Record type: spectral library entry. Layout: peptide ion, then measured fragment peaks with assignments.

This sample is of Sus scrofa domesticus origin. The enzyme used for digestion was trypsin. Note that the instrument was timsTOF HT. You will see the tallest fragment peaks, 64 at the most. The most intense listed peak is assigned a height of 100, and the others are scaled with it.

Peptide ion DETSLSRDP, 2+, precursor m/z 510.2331
219.1340 2
222.0990 3
245.0680 8
273.1570 3
294.1520 4
328.1140 3 b3-H2O
346.1190 4 b3
357.1780 3
362.0980 2
369.2160 3
371.1150 5
373.2040 4
379.1960 4 y7-H2O++
397.1440 4
398.1350 2
410.1710 3
430.1690 5
456.2170 3 y4-H2O
458.2180 4
461.8710 3
464.2700 2
474.2290 55 y4
479.2020 6
492.2250 3
501.2190 4
512.7350 5
533.2820 3
543.2870 3
549.0930 3
550.2350 3
558.2650 3
569.2960 4 y5-H2O
576.2770 2
586.2920 6
587.3120 54 y5
588.0390 3
590.3360 6
598.3160 2
624.3260 3
642.3350 10
669.3910 2
674.3470 100 y6
695.3850 6
713.3670 3
721.3170 2
730.3370 8
758.3770 8 y7-NH3
772.3660 5
775.3940 86 y7
778.4050 3
789.3840 4 b7
808.3400 4
820.3920 3
832.4300 3
836.3540 2
868.3810 9
886.4160 4 y8-H2O
891.4020 4
896.4120 3
904.4000 5 b8
914.4090 4
945.3720 3
1020.4920 12
1231.5220 3
Confidence: 0.99

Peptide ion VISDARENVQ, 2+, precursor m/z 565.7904
226.0760 1
273.0630 2
288.1110 3
321.1440 2
407.1900 1 y7-H2O++
409.1260 2
429.2270 3
430.2040 2 SDAR internal
443.7120 2
447.7160 2
451.7340 1
459.2200 3
467.2640 2
470.2560 2
478.1950 1
479.2680 4
494.6060 2
499.2240 1
506.7190 2
512.7570 1
521.7480 1
526.2040 1
533.7680 3
536.7950 1
538.6460 3
548.2730 3
553.2700 1
570.3030 2
577.2940 2
642.3450 2 b6
645.3120 3
656.3030 2
658.3330 2
673.2880 3
686.3890 4
694.8280 1
699.3350 2 y6-NH3
716.3660 18 y6
727.3380 3
744.3590 3
746.3500 3
771.4120 1 b7
772.3590 10
777.3600 1
786.3770 3
826.3280 2
831.3920 9 y7
872.4320 1
885.4510 14 b8
900.4200 3 y8-H2O
901.4120 8 y8-NH3
903.4230 2
914.3670 2
918.4300 100 y8
928.4150 3
930.4350 1
956.5090 1 a9
957.5450 2
984.5180 10 b9
1014.4770 1 y9-NH3
1016.4680 3
1031.5081 8 y9
1031.6150 1
1131.5820 27
Confidence: 0.99

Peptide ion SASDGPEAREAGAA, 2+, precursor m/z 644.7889
256.0810 2
271.1320 2
382.1440 3
400.1390 2 b5-H2O
418.1650 5 b5
468.2110 2
493.6430 2
497.6920 4
511.2050 5
512.2240 2
514.6790 3
521.2330 7
533.2100 3
535.0990 4
564.7480 6 b12++
565.2490 10
565.7510 18 y12++
574.2980 10 y6
577.2730 3
582.7520 2
586.7750 5
593.2190 2
594.7060 4
596.7540 3
600.2710 17 b13++
602.2840 5
684.1180 4
711.3510 3
716.3110 3
728.3480 2
734.3080 2
754.3880 2
774.3710 4 y8
784.3520 3
791.3060 3
801.2780 3
817.3270 2
826.3870 2
831.4170 3
839.4170 3
852.3320 4
871.4280 31 y9
886.3290 3
895.3760 2
914.4120 3
928.4630 15 y10
936.4150 2
952.4370 2
964.4690 2
971.4200 2
989.4800 2
1002.4440 3
1043.4871 12 y11
1071.4880 12 b11
1072.4650 2
1111.4709 4 b12-NH3
1125.4780 2
1128.4821 4 b12
1130.5060 8 y12
1140.4910 2
1191.4969 7
1227.5380 8
1270.5580 13
1288.5720 100 parent
Confidence: 0.99

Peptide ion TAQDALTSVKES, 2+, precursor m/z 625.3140
226.0770 8
301.1400 8
336.1630 6
340.1180 12
354.1690 6
372.1710 8
385.6790 9
401.1330 19
401.2180 13
411.1960 7
416.1700 8 b4
444.2730 7
452.1850 21
455.1290 6
457.1710 9
459.1500 10
487.2060 11 b5
510.2730 6
517.3230 6
527.2760 7
528.1920 9
530.2750 12 y10-H2O++
539.7780 11
545.3020 7
557.2720 7
557.7770 15
572.2950 8
580.2780 7
596.2870 12
600.2990 28 b6
613.3670 40
650.3330 100 y6
655.3110 7
679.3350 6
683.3320 14 b7-H2O
687.3670 8
697.3690 25
699.3650 11
728.3880 12
729.4000 30
745.4230 9 y7-H2O
760.2940 8
763.4150 56 y7
771.3450 8 b8-NH3
786.3990 6
834.4400 35
851.4290 7
869.4280 10 b9-H2O
891.4600 9
938.4280 6
949.4850 65 y9
953.4160 7
956.4730 6
962.4320 14
1016.4810 6
1060.5210 15 y10-NH3
1077.5370 99 y10
1099.5980 8
1119.5341 13
1125.5000 20
1144.5820 17 b11
1150.5740 6
1231.6100 25
1249.6300 66 parent
Confidence: 0.99

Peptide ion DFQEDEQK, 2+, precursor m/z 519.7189
235.1000 7
245.0730 7
279.1510 4
307.6860 5
329.1110 3
355.6180 3
356.1060 5
369.1750 4
371.1510 3
389.1760 5
391.1640 4 b3
404.2110 3 y3
435.1930 6
438.2090 3
440.2180 5
442.7220 3
463.2020 2
476.2100 4
478.1880 3
488.2090 2
489.6950 2
501.1840 7
502.2040 3
510.2040 3
512.1750 4
516.7430 3
527.2840 4
548.1980 4
549.2850 3
557.2650 3
561.4010 3
565.2900 2
567.2350 4
579.9480 3
583.1910 2
586.2850 2
609.6520 5
613.2460 3
618.2220 3
630.2630 8
635.2340 2 b5
642.3740 2
647.2990 3
648.2870 43 y5
651.3020 4
660.3070 2
672.4460 3
692.3110 2
711.3620 3
723.3120 4
738.4150 6
752.3690 2
758.3330 15 y6-H2O
759.3160 100 y6-NH3
776.3470 69 y6
808.3660 5
856.3400 3
869.4970 4
892.3400 3 b7
909.2960 2
923.4050 5 y7
933.3990 12
969.3820 3
1037.4690 29
Confidence: 0.95